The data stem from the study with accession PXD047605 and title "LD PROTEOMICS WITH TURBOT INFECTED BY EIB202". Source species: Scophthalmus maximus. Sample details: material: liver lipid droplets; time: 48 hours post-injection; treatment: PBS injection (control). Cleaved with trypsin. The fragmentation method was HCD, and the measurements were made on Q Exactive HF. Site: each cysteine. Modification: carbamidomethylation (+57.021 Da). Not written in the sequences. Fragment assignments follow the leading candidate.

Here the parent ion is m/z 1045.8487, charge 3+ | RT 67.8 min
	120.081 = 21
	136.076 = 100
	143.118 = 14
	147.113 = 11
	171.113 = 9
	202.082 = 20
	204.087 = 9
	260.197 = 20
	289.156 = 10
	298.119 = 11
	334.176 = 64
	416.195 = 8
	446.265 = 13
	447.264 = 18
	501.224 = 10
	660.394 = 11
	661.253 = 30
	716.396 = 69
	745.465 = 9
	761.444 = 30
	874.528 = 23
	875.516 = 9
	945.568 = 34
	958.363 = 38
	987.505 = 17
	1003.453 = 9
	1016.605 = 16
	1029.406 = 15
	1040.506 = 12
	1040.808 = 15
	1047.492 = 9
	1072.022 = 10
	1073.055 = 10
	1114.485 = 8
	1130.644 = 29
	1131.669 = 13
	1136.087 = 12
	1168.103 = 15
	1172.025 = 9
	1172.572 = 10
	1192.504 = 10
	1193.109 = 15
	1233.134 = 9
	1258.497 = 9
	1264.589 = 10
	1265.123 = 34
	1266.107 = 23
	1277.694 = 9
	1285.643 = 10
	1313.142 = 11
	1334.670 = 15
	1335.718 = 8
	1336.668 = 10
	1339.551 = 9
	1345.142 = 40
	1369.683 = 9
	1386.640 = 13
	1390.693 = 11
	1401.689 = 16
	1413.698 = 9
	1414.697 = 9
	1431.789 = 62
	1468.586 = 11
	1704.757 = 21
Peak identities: {"136.076": "immonium Y", "716.396": "y14++", "334.176": "b3+", "1431.789": "y14+", "1345.142": "y28++", "1265.123": "y27++", "945.568": "y9+", "761.444": "y7+", "1130.644": "y11+", "874.528": "y8+", "1704.757": "b18+", "120.081": "immonium F", "202.082": "internal-GSG", "260.197": "y2+", "447.264": "b4+", "1401.689": "y29++", "1016.605": "y10+", "1193.109": "y25++", "143.118": "a2+", "446.265": "y4+", "147.113": "y1+", "660.394": "y6+", "1313.142": "y28-CH4SO++", "1233.134": "y27-CH4SO++", "1003.453": "b21++", "1277.694": "y12+", "1369.683": "y29-CH4SO++", "171.113": "b2+", "416.195": "internal-PGFN"}
Interpretation: GLYLCGSGTHPGGGVM(ox)GSPGFNAALTTIADLK
Conf.: very high, 99%
Other candidates: nothing close
Elemental formula: C136H215N37O44S2 | Monoisotopic mass: 3134.5165 Da | Precursor error: +2.5 ppm | Bond coverage: 16 of 31 | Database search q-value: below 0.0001 | Protein match: Pyridine nucleotide-disulfide oxidoreductase domain-containing protein 2 (pyroxd2, A0A8D2ZN77) | Protein positions: 543-574 | Neutral mass: 3134.524 Da